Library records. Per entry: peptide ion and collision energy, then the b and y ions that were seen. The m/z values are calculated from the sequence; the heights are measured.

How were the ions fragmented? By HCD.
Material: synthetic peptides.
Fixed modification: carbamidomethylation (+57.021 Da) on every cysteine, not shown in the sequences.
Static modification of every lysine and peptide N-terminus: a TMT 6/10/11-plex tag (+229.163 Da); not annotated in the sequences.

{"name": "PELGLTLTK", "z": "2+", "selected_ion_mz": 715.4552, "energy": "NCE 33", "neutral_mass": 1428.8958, "m_z": [376.276,456.266,477.323,569.350,590.407,626.371,691.455,739.455,804.539,840.503,861.561,953.587,974.645,1054.635,1103.687], "int": [85.0,85.0,50.0,54.0,30.0,43.0,47.0,43.0,25.0,40.0,100.0,26.0,59.0,29.0,11.0], "ann": ["y1","b2","y2","b3","y3","b4","y4","b5","y5","b6","y6","b7","y7","b8","y8"]}

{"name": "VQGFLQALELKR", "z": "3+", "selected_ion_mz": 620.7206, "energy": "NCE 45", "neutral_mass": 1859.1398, "m_z": [175.119,266.692,323.234,329.239,444.297,457.297,479.816,514.319,532.377,543.845,600.387,645.461,661.387,673.922,702.432,766.462,774.471,887.588,902.530,958.625,973.567,1086.683,1199.767,1215.693,1346.836,1403.857,1531.916], "int": [77.0,3.0,17.0,60.0,4.0,43.0,5.0,94.0,6.0,5.0,12.0,15.0,100.0,3.0,7.0,9.0,41.0,10.0,22.0,17.0,13.0,15.0,9.0,4.0,4.0,9.0,5.0], "ann": ["y1","y2(2+)","y3(2+)","b1","y5(2+)","b2","y6(2+)","b3","y2","y7(2+)","y8(2+)","y3","b4","y9(2+)","y10(2+)","y11(2+)","b5","y5","b6","y6","b7","y7","y8","b9","y9","y10","y11"]}

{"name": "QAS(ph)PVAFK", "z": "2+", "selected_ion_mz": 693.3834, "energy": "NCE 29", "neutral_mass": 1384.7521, "m_z": [358.229,376.276,429.266,523.344,594.381,596.264,790.502,792.385,863.423,1028.538], "int": [32.0,57.0,17.0,19.0,26.0,5.0,100.0,5.0,4.0,5.0], "ann": ["b1","y1","b2","y2","y3","b3","y5","b5","b6","y7"]}

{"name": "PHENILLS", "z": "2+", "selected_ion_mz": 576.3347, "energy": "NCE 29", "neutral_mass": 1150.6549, "m_z": [110.071,219.134,354.187,410.729,464.282,467.271,523.813,593.324,707.367,820.451,933.536], "int": [1.0,6.0,29.0,100.0,1.0,51.0,8.0,1.0,4.0,9.0,9.0], "ann": ["immonium H","y2","b4(2+)","b5(2+)","b2","b6(2+)","b7(2+)","b3","b4","b5","b6"]}

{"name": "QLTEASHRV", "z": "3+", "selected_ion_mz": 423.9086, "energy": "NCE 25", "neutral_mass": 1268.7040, "m_z": [206.127,249.643,274.187,285.161,349.683,358.229,400.206,411.246,456.749,471.313,498.278,498.769,569.315,572.361,576.820,698.358,701.403,772.440,799.406,859.472], "int": [13.0,30.0,10.0,49.0,14.0,70.0,13.0,43.0,1.0,91.0,100.0,2.0,94.0,45.0,3.0,53.0,60.0,11.0,8.0,3.0], "ann": ["y3(2+)","y4(2+)","y2","y5(2+)","y6(2+)","b1","y7(2+)","y3","y8(2+)","b2","y4","b7(2+)","y5","b3","b8(2+)","y6","b4","b5","y7","b6"]}

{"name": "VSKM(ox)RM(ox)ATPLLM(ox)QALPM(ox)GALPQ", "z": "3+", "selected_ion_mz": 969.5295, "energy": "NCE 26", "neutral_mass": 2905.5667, "m_z": [147.076,244.129,357.213,698.396,729.360,803.465,842.444,860.007,933.524,997.554,1033.072,1089.614,1211.658,1275.688,1332.230], "int": [6.0,100.0,8.0,2.0,13.0,1.0,2.0,2.0,3.0,2.0,10.0,41.0,4.0,7.0,24.0], "ann": ["y1","y2","y3","b8(2+)","y7","b10(2+)","y8","b11(2+)","b12(2+)","b13(2+)","b14(2+)","b15(2+)","b17(2+)","b19(2+)","b20(2+)"]}

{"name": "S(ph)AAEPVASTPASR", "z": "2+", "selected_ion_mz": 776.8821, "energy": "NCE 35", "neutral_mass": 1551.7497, "m_z": [175.119,262.151,333.188,397.169,430.241,443.243,468.206,531.289,539.243,618.321,668.285,689.358,788.426,864.407,885.479,935.444,1014.521,1085.559,1156.596], "int": [30.0,4.0,2.0,32.0,32.0,4.0,6.0,10.0,20.0,12.0,51.0,17.0,4.0,7.0,100.0,4.0,15.0,16.0,24.0], "ann": ["y1","y2","y3","b1","y4","y9(2+)","b2","y5","b3","y6","b4","y7","y8","b6","y9","b7","y10","y11","y12"]}

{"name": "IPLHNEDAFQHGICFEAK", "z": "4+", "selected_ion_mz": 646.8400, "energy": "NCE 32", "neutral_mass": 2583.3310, "m_z": [343.254,345.729,376.276,402.750,442.231,447.313,467.271,511.267,524.785,530.274,553.391,560.303,567.969,576.355,595.813,621.312,633.838,659.842,670.335,677.990,690.450,697.867,713.349,723.424,766.396,768.895,794.907,826.409,851.449,883.455,890.930,931.464,947.951,996.539,1053.560], "int": [43.2,56.7,89.2,37.8,13.5,64.8,27.0,24.3,24.3,100.0,94.6,32.4,37.8,59.5,32.4,24.3,27.0,8.1,10.8,8.1,16.2,48.7,13.5,56.7,18.9,21.6,16.2,24.3,8.1,75.7,35.1,10.8,43.2,13.5,29.7], "ann": ["b1","b4(2+)","y1","b5(2+)","y5(2+)","y2","b6(2+)","b11(3+)","b7(2+)","b12(3+)","b3","b8(2+)","b13(3+)","y3","y8(2+)","b14(3+)","b9(2+)","y9(2+)","b15(3+)","y15(3+)","b4","b10(2+)","b16(3+)","y4","b11(2+)","y11(2+)","b12(2+)","y12(2+)","b13(2+)","y5","y13(2+)","b14(2+)","y14(2+)","y6","y7"]}

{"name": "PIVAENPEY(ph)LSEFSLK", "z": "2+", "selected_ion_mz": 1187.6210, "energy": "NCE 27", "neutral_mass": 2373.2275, "m_z": [376.276,440.307,489.360,539.375,576.392,610.413,723.460,739.455,853.498,939.535,1052.619,1435.707,1521.744,1522.739,1635.787,1835.867,1934.935], "int": [88.0,48.0,26.0,84.0,34.0,44.0,26.0,83.0,100.0,25.0,18.0,13.0,65.0,30.0,39.0,22.0,18.0], "ann": ["y1","b2","y2","b3","y3","b4","y4","b5","b6","y6","y7","b10","y10","b11","y11","y13","y14"]}

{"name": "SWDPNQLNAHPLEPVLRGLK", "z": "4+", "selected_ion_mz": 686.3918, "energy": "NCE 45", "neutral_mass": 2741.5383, "m_z": [317.202,376.276,489.360,503.282,506.347,546.381,570.869,618.308,627.411,675.937,715.361,744.467,829.404,957.463,1011.688,1070.547,1140.730,1184.590,1253.814,1255.627,1350.867], "int": [11.0,18.0,3.0,8.0,18.0,12.0,4.0,100.0,6.0,34.0,6.0,2.0,16.0,11.0,13.0,3.0,3.0,5.0,3.0,2.0,13.0], "ann": ["b1","y1","y2","b2","y7(2+)","y3","y8(2+)","b3","y9(2+)","y10(2+)","b4","y11(2+)","b5","b6","y7","b7","y8","b8","y9","b9","y10"]}

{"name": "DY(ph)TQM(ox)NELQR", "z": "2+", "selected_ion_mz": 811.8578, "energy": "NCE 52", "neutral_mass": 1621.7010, "m_z": [175.119,303.178,345.197,416.262,545.304,588.227,659.347,689.274,817.333,934.441,1035.489], "int": [97.0,18.0,100.0,25.0,6.0,38.0,8.0,22.0,17.0,2.0,1.0], "ann": ["y1","y2","b1","y3","y4","b2","y5","b3","b4","y7","y8"]}

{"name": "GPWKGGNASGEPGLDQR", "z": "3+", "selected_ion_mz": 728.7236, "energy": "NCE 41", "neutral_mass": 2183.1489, "m_z": [175.119,287.192,303.178,418.204,464.294,492.805,521.316,570.324,578.337,588.310,613.856,657.372,685.363,685.883,750.404,798.930,807.924,827.441,871.427,941.497,949.490,958.459,1029.496,1257.582], "int": [15.0,11.0,100.0,2.0,4.0,2.0,2.0,4.0,10.0,1.0,4.0,5.0,22.0,6.0,10.0,2.0,1.0,3.0,3.0,2.0,1.0,2.0,2.0,3.0], "ann": ["y1","b1","y2","y3","b4(2+)","b5(2+)","b6(2+)","b3","b7(2+)","y5","b8(2+)","b9(2+)","y6","b10(2+)","b11(2+)","b12(2+)","y14(2+)","b13(2+)","y8","b15(2+)","y16(2+)","y9","y10","y13"]}